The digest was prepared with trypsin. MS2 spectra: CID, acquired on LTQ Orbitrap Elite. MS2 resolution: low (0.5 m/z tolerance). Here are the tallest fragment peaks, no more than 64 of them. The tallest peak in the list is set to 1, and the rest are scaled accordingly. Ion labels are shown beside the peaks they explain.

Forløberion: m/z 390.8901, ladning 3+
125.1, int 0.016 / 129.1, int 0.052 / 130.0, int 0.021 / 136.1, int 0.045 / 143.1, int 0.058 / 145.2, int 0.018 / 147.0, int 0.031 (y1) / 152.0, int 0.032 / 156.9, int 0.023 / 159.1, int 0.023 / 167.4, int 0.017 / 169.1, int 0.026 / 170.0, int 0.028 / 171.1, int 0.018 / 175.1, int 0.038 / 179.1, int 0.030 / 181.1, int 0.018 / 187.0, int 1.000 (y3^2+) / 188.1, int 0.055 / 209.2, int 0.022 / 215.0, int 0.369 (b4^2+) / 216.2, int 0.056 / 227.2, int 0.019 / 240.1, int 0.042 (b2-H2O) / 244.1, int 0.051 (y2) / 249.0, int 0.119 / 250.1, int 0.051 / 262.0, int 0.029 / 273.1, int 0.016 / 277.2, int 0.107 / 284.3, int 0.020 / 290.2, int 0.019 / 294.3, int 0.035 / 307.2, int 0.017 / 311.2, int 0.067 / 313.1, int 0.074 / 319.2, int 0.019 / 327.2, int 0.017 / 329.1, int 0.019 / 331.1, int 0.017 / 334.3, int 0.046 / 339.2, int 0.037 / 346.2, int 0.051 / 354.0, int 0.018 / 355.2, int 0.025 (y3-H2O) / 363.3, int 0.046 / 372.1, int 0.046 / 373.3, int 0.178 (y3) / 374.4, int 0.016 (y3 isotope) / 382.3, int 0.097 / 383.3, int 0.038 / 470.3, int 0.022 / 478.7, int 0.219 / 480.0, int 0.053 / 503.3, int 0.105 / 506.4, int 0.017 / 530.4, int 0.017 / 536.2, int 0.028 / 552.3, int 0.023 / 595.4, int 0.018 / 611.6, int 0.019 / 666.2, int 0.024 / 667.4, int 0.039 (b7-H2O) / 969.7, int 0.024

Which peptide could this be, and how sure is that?
RTLGADALEPK
How sure: 0.99

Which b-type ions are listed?
b4.

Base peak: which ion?
The annotation at m/z 187.0 is y3^2+, which stands for the last 3 residues (EPK), charge 2+.